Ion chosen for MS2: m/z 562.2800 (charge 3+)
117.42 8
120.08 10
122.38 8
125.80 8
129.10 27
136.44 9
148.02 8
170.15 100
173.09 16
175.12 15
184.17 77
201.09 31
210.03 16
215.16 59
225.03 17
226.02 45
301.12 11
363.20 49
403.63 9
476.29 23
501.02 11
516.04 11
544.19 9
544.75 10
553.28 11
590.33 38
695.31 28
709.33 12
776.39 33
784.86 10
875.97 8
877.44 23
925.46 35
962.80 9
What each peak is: 175.12 (y1 +R) | 363.20 (y3 +ST) | 476.29 (y4 +I) | 590.33 (y5 +N) | 776.39 (y7 +GE) | 877.44 (y8 +T) | 695.31 (b6) | 784.86 (y14-NH3^2+) | 301.12 (int. GEN)
What it could be:
1. VSQHNELTGENISTR (prob. 99%)
Modified residues: none; Molecular formula: C68H113N23O27; Error: +0.3 ppm; Explained intensity: 29%; Bonds covered: 7 of 14; Observed mass: 1683.818 Da

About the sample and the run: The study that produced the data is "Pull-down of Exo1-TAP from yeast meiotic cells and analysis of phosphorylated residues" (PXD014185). In terms of species, the sample is from Saccharomyces cerevisiae. Experimental condition: strain: VBD2070; material: meiotic cells; genotype: ndt80 deletion, Exo1-TAP, inducible CDC5; treatment: CDC5 induction; time: 8 h 15 min in meiosis (1 h 15 min after CDC5 induction); medium: sporulation medium; extract: Exo1-TAP pull-down, excised gel band. Protease used: trypsin. Note that the data were acquired on Q Exactive HF-X with HCD fragmentation.